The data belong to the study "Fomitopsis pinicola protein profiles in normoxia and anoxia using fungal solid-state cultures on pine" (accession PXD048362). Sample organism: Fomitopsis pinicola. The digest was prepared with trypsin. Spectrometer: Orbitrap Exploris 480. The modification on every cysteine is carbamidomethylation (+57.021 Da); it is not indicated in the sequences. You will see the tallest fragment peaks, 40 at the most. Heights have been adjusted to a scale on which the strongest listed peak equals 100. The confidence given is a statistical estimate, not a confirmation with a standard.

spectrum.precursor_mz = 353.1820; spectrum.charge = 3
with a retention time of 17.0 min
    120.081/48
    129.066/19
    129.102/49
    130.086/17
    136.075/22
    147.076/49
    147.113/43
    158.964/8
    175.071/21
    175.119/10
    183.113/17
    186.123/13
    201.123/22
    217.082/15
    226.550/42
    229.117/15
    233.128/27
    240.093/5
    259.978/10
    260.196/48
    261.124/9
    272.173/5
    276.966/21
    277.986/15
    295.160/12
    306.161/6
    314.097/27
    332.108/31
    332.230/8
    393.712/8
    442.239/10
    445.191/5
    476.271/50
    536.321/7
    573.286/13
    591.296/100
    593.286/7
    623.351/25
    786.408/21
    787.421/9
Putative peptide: SSPYSGFGKK [confident]
Mods: none
Elemental formula: C48H72N12O15
Theoretical neutral mass: 1056.5240 Da
Precursor mass error: +0.2 ppm
Share of listed intensity explained: 38%
Bonds covered: 6 of 9
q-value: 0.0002
From protein: Beta-mannosidase B (FOMPIDRAFT_49536, S8EJV5)
Precursor neutral mass: 1056.524 Da
Labelled peaks: 120.081 = imm F, 129.102 = y1-H2O, 130.086 = y1-NH3, 136.075 = imm Y, 147.076 = a2, 147.113 = y1, 175.071 = b2, 295.160 = y8+++, 332.230 = y3, 393.712 = y7++, 442.239 = y8++, 536.321 = y5, 623.351 = y6, 786.408 = y7